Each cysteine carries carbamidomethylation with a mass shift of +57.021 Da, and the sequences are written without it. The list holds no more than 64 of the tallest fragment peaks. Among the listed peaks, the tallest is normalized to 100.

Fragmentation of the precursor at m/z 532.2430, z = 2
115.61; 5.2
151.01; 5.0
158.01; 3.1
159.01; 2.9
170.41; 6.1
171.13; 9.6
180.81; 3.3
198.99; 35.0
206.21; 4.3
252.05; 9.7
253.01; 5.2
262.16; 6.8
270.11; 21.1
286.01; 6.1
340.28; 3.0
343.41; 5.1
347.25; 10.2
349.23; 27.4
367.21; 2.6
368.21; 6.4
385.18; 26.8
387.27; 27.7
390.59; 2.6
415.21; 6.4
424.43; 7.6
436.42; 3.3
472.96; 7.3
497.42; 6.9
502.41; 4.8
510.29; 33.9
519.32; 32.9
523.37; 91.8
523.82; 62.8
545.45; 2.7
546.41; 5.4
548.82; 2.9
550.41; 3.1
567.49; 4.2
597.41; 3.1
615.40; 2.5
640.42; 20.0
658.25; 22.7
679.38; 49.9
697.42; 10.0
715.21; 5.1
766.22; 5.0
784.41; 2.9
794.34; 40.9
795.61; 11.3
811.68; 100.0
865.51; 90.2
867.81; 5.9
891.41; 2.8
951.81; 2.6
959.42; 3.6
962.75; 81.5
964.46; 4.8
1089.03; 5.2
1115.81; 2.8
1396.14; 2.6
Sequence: TPADCIGSSR
Probability: 0.99
Chemical formula: C41H70N14O17S; Monoisotopic mass: 1062.4764 Da; Intensity explained: 52%; Bonds covered: 7 of 9; Order not shown by the fragments: T1-P2, S9-R10
Fragment assignments: y2 (262.16), y3 (349.23), y5 (519.32), y6 (679.38), y6++ (340.28), y7 (794.34), y8 (865.51), b2 (198.99), b3 (270.11), b4 (385.18), b6 (658.25), b7 (715.21), y1-NH3 (158.01), b3-H2O (252.05), b4-H2O (367.21), b6-H2O (640.42), b7-H2O (697.42), b8-H2O (784.41), a2 (171.13), p-H2O++ (523.37)

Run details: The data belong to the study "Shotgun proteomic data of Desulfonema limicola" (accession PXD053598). The sample was sourced from Desulfonema limicola str. Jadebusen. Sample details: strain: Jadebusen; material: cells; extract: whole-cell urea/thiourea lysate, tryptic in-solution digest (shotgun). Cleaved with trypsin. Tandem mass spectra were obtained on Bruker Daltonics amaZon series. MS2 resolution: low (0.5 m/z tolerance).